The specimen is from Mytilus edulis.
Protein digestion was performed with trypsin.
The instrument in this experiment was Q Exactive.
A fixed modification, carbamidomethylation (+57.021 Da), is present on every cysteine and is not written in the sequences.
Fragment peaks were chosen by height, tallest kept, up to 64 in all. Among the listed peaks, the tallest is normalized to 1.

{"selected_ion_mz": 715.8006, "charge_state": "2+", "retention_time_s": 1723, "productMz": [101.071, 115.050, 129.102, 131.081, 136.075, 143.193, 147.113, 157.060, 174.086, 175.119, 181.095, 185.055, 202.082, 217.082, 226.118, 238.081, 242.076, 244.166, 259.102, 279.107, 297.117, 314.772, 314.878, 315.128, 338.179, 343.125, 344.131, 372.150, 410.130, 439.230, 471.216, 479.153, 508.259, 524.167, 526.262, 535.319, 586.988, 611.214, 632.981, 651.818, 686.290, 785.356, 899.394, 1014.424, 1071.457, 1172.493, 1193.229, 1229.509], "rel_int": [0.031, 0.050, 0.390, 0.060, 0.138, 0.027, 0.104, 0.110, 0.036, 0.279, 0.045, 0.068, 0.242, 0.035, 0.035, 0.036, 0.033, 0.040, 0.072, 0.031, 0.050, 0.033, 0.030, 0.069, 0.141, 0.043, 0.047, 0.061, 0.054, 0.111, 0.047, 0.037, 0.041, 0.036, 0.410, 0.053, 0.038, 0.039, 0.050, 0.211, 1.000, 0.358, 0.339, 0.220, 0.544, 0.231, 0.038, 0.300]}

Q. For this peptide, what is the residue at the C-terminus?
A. Arginine [R].

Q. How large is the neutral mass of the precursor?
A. 1429.587 Da, where the mass equals 2 times (m/z − 1.00728).

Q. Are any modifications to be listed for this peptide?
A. No, nothing to report.

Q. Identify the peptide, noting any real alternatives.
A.
1) SNGTGDNVCSTYR - firm

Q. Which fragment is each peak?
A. 136.075 [Imm-Y], 174.086 [a2], 175.119 [y1], 185.055 [b2-NH3], 202.082 [b2], 242.076 [b3-NH3], 259.102 [b3], 338.179 [y2], 343.125 [b4-NH3], 439.230 [y3], 508.259 [y4-H2O], 526.262 [y4], 686.290 [y5], 785.356 [y6], 899.394 [y7], 1014.424 [y8], 1071.457 [y9], 1172.493 [y10], 1229.509 [y11]